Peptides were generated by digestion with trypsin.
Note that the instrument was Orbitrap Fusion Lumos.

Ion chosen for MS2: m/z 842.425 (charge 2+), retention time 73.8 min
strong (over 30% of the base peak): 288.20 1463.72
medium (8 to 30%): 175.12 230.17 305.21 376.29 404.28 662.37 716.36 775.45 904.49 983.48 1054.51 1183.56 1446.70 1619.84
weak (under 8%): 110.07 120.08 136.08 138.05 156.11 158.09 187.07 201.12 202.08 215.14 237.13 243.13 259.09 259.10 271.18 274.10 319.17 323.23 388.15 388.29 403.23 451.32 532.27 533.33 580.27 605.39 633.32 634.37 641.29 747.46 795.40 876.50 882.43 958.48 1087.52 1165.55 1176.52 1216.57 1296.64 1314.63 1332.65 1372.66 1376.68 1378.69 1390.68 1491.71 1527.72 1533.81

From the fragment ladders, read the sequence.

For precursor m/z 842.425 and charge 2+: neutral mass 1682.835 Da.

y fragments, read from the C-terminus, starting with one water and one proton (19.018):
y1 175.12: +156.10 = R
y2 288.20: +113.08 = L/I
y3 403.23: +115.03 = D
y4 532.27: +129.04 = E
y5 633.32: +101.05 = T
From the last y ion up to MH+: 1050.52 = a stretch that the mass alone does not identify

b ions read from the N-terminal end; the starting point is a proton (1.007):
b1 404.28: +403.27 = V with the terminal +304.21
b2 533.33: +129.05 = E
b3 662.37: +129.04 = E
b4 775.45: +113.08 = L/I
b5 904.49: +129.04 = E

Given the precursor mass, the b ion at 904.49 and the y ion at 633.32 break bonds that are 147.04 apart: M(+15.99)

Answer: the peptide is [TMTpro]-VEELEM[Oxidation]TEDIR, with calculated mass 1682.836 Da. Note that the steps do not separate L from I.

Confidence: 0.99
Annotation:
158.09	y1-NH3
175.12	y1
271.18	y2-NH3
288.20	y2
305.21	whole tag
376.29	a1
403.23	y3
404.28	b1
532.27	y4
533.33	b2
633.32	y5
634.37	a3
662.37	b3
716.36	y6-CH4SO
747.46	a4
775.45	b4
876.50	a5
904.49	b5
958.48	y8-CH4SO
1087.52	y9-CH4SO
1216.57	y10-CH4SO
1332.65	b9-CH4SO
1491.71	b10-H2O